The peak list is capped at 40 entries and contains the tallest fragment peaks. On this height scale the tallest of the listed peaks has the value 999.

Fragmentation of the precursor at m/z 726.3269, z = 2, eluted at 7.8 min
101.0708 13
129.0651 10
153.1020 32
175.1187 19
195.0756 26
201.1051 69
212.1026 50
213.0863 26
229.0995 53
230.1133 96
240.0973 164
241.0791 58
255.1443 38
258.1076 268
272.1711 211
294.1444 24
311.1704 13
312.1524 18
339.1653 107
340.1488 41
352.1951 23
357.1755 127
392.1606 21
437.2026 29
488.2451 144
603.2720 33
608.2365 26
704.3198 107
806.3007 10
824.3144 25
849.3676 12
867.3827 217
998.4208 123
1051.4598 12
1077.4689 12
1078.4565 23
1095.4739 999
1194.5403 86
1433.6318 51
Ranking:
  QEVPMYTDSEPR: confident
Molecular formula: C61H94N16O23S
Calculated monoisotopic mass: 1450.6398 Da
Matched intensity: 90%
Cleavages seen: 9 of 11
Neutral mass: 1450.639 Da
Stretches of unproven order: Q1-E2, S9-E10
Peak assignments: 1095.4739 is y9, 258.1076 is b2, 867.3827 is y7, 272.1711 is y2, 240.0973 is b2-H2O, 488.2451 is y4, 357.1755 is b3, 998.4208 is y8, 339.1653 is b3-H2O, 704.3198 is y6, 230.1133 is a2, 1194.5403 is y10, 201.1051 is internal PM-CO, 241.0791 is b2-NH3, 229.0995 is internal PM, 340.1488 is b3-NH3, 255.1443 is y2-NH3, 603.2720 is y5, 437.2026 is b4-NH3, 608.2365 is internal PMYTD, 1078.4565 is y9-NH3, 392.1606 is internal PMY, 175.1187 is y1, 101.0708 is a1, 1077.4689 is y9-H2O

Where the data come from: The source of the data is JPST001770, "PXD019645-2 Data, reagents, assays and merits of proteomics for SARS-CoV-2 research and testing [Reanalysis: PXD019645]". Proteolysis: trypsin. The instrument used was Orbitrap Fusion Lumos.